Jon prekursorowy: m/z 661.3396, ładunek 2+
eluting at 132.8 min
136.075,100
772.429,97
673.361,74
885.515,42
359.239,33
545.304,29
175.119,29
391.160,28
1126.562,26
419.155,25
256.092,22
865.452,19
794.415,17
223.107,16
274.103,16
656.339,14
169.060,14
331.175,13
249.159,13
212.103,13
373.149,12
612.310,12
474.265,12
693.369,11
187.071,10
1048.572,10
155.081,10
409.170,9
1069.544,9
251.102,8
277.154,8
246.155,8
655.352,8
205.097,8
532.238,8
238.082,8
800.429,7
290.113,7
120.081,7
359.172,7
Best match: EGSYLVQADLAR, very high, 99%
Modified residues: none | Theoretical neutral mass: 1320.6674 Da | Precursor mass error: -2.1 ppm | Intensity explained: 73% | Bond coverage: 10 of 11 | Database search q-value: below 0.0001 | Measured neutral mass: 1320.665 Da | Order not shown by the fragments: E1-G2
Assignments: 136.075: Y immonium; 772.429: y7; 673.361: y6; 885.515: y8; 359.239: y3; 545.304: y5; 175.119: y1; 419.155: b4-H2O; 256.092: b3-H2O; 223.107: internal SY-CO; 274.103: b3; 656.339: y6-NH3; 169.060: b2-H2O; 249.159: internal YL-CO; 474.265: y4; 187.071: b2; 1048.572: y9; 251.102: internal SY; 277.154: internal YL; 246.155: y2; 655.352: y6-H2O; 532.238: b5-H2O
Likely also present: VPGGFATTAQAFR/2 at m/z 661.84, with 693.369: y6; 794.415: y7; 865.452: y8; 1069.544: y10; 1126.562: y11

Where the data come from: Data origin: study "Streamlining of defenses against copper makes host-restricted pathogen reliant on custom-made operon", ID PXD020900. Organism(s): Bordetella bronchiseptica. Proteolytic enzyme: trypsin. The measurements were made on Q Exactive.